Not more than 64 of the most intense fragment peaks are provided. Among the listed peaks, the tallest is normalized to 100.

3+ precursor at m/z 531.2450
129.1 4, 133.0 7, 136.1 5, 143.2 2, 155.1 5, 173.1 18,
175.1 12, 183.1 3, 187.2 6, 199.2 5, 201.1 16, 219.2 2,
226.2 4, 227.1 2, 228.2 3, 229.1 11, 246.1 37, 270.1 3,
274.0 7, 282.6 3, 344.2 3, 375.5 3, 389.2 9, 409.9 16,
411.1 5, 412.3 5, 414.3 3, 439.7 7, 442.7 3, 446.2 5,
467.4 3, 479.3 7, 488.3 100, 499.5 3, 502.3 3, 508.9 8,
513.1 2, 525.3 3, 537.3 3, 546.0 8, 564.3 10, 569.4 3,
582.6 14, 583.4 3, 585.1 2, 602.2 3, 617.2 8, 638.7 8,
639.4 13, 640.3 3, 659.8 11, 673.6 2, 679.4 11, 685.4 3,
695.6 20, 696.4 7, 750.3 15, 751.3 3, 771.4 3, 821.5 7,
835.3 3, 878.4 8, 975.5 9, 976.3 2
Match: C(+57.02)LDLDPGAADTC(+57.02)KR (confidence 99%)
Modifications: carbamidomethylation on C1 and carbamidomethylation on C12; Chemical formula: C63H106N20O24S2; Precursor mass error: +0.1 ppm; Share of listed intensity explained: 54%; Cleavages seen: 10 of 13; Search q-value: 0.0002; Protein: Alkaline phosphatase (N4G62_14930, A0ABU5LTQ8); Location: 556-569; Precursor neutral mass: 1590.713 Da; Residues whose order the peaks leave open: C1-L2, T11-K13
Explained peaks:
129.1 4 n/a, 133.0 7 a1, 136.1 5 n/a, 143.2 2 n/a, 155.1 5 n/a, 173.1 18 n/a,
175.1 12 y1, 183.1 3 n/a, 187.2 6 n/a, 199.2 5 n/a, 201.1 16 n/a, 219.2 2 n/a,
226.2 4 n/a, 227.1 2 n/a, 228.2 3 n/a, 229.1 11 n/a, 246.1 37 a2, 270.1 3 n/a,
274.0 7 b2, 282.6 3 n/a, 344.2 3 n/a, 375.5 3 n/a, 389.2 9 b3, 409.9 16 n/a,
411.1 5 n/a, 412.3 5 n/a, 414.3 3 n/a, 439.7 7 y8^2, 442.7 3 n/a, 446.2 5 y3-NH3,
467.4 3 n/a, 479.3 7 n/a, 488.3 100 y9^2, 499.5 3 n/a, 502.3 3 b4, 508.9 8 n/a,
513.1 2 n/a, 525.3 3 n/a, 537.3 3 n/a, 546.0 8 y10^2, 564.3 10 y4, 569.4 3 n/a,
582.6 14 n/a, 583.4 3 n/a, 585.1 2 n/a, 602.2 3 n/a, 617.2 8 b5, 638.7 8 n/a,
639.4 13 n/a, 640.3 3 n/a, 659.8 11 y12^2, 673.6 2 n/a, 679.4 11 y5, 685.4 3 n/a,
695.6 20 n/a, 696.4 7 n/a, 750.3 15 y6, 751.3 3 y6 13C, 771.4 3 b7, 821.5 7 y7,
835.3 3 n/a, 878.4 8 y8, 975.5 9 y9, 976.3 2 y9 13C

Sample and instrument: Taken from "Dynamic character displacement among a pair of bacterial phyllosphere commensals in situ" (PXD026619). Species listed for the study: Rhizobium sp. Leaf68 and Sphingomonas sp. Leaf257. Proteins were subjected to digestion with trypsin. Spectra from Orbitrap Fusion, fragmentation method HCD. Fragment masses are of low resolution, good to about 0.5 m/z.